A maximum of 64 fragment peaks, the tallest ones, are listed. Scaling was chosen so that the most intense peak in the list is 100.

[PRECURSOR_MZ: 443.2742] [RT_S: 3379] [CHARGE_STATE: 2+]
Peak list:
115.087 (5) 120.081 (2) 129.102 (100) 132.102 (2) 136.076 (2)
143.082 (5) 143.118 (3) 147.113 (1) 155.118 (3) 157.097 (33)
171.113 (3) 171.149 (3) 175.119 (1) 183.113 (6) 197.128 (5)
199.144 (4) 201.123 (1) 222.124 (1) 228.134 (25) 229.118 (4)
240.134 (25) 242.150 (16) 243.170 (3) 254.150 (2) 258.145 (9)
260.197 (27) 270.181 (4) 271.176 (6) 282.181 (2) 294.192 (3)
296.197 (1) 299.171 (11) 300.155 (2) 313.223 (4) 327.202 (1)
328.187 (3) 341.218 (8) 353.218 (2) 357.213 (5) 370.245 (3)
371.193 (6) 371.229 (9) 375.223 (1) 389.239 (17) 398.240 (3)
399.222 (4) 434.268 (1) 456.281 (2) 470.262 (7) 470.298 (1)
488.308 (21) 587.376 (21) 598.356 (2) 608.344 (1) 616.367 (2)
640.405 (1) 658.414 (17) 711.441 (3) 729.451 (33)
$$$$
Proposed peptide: GVAAVVEKI (0.99)
Mods: none | Chemical formula: C40H72N10O12 | Precursor error: +0.8 ppm | Intensity explained: 90% | Bond coverage: 7 of 8 | Protein match: Hexokinase-3 (HK3, P52790) | Protein positions: 843-851 | Neutral mass: 884.534 Da
Fragment annotation: 129.102 a2, 157.097 b2, 729.451 y7, 260.197 y2, 240.134 EK-H2O internal, 228.134 b3, 488.308 y4, 587.376 y5, 658.414 y6, 389.239 y3, 242.150 VAA internal, 299.171 b4, 371.229 y3-H2O, 258.145 EK internal, 341.218 VAAV internal, 271.176 a4, 143.082 AA internal, 357.213 VEK internal, 115.087 AA-CO internal, 399.222 AVVE internal, 229.118 VE internal, 270.181 AVV internal, 199.144 VV internal, 398.240 b5, 171.113 VA internal, 294.192 y5++, 143.118 VA-CO internal, 328.187 VVE internal, 243.170 y2-NH3, 370.245 a5, 171.149 VV-CO internal, 711.441 y7-H2O, 132.102 y1, 456.281 VVEK internal, 201.123 VE-CO internal, 434.268 p-H2O++, 470.298 y4-H2O, 608.344 b7-H2O, 640.405 y6-H2O

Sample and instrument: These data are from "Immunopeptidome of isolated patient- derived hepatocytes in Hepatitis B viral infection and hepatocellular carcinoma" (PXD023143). Organism(s): Homo sapiens. Conditions of this sample: extract: HLA-I bound peptides (immunoprecipitation). Sample preparation did not include digestion with a protease. Which instrument and fragmentation? Orbitrap Fusion Lumos and HCD.